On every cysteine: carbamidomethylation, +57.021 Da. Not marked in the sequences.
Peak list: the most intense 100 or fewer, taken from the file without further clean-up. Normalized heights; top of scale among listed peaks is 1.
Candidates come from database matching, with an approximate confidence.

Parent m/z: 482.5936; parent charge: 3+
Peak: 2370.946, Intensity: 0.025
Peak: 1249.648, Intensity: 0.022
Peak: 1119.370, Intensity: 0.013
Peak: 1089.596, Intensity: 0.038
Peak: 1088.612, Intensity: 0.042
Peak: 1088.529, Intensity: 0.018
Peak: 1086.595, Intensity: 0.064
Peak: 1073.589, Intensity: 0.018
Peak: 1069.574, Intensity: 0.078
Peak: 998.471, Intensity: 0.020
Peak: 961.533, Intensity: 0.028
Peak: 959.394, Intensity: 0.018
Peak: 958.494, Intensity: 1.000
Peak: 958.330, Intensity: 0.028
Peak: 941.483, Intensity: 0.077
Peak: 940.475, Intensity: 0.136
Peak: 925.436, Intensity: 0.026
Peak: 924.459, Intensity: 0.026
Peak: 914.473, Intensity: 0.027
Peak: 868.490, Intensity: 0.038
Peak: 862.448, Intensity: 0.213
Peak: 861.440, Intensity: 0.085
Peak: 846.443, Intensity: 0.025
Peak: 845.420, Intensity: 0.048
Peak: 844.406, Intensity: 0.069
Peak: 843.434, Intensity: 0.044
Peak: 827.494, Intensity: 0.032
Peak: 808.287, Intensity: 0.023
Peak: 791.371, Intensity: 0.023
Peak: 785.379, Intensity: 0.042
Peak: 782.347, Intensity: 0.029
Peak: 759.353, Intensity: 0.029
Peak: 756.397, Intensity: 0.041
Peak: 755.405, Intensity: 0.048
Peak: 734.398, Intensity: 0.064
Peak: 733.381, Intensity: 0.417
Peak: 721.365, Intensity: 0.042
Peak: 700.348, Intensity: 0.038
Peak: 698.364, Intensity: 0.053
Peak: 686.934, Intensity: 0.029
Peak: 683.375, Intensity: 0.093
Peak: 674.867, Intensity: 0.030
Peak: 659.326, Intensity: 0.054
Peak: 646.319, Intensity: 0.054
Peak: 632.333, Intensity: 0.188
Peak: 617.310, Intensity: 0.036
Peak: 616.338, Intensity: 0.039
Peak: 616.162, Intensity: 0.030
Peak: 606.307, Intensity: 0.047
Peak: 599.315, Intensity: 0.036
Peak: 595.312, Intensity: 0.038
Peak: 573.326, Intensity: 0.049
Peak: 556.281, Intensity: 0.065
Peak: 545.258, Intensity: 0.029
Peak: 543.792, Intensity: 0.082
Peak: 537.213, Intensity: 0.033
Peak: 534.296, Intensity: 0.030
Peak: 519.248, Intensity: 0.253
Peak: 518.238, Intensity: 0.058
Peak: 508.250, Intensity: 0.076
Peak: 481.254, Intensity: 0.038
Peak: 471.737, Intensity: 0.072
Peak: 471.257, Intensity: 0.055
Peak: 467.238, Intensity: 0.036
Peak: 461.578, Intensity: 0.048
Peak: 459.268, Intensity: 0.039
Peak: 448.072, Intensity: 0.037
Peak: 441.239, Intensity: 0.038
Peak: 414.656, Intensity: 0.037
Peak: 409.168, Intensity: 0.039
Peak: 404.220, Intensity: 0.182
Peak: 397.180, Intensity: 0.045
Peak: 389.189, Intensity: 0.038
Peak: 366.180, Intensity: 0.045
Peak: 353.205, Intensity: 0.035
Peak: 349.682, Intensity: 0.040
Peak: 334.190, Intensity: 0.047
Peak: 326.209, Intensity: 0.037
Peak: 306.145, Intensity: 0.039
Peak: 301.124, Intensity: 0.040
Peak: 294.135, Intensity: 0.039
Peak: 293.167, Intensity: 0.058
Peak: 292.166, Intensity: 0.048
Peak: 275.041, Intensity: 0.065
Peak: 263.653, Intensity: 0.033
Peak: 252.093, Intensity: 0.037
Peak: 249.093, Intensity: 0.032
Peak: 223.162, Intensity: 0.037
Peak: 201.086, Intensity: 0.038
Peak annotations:
404.22	y3 +TQR
519.25	y4 +D
632.33	y5 +L
733.38	y6 +T
861.44	y7 +Q
958.49	y8 +P
1086.60	y9 +K
543.79	y9²⁺
1249.65	y10 +Y
674.87	y11²⁺ +V
293.17	b5²⁺
843.43	y7-H2O
844.41	y7-NH3
940.48	y8-H2O
1069.57	y9-NH3
471.26	b4-NH3
292.17	int(YK)
941.48	y8-H2O isotope
Top candidate: PVYKPQTLDTQR
Estimated confidence: 0.99
Calculated monoisotopic mass: 1444.7674 Da | Mass error: -5.8 ppm | Measured neutral mass: 1444.759 Da

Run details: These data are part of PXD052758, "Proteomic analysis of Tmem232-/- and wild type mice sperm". The sample under study is from Mus musculus. Recorded for this sample: material: sperm from caudal epididymis; time: 8 weeks old; multiplexed genotypes: Tmem232 knockout and wild type. Digestion enzyme: trypsin. Source instrument: timsTOF Pro. Note that fragments of known charge are reported as if singly charged.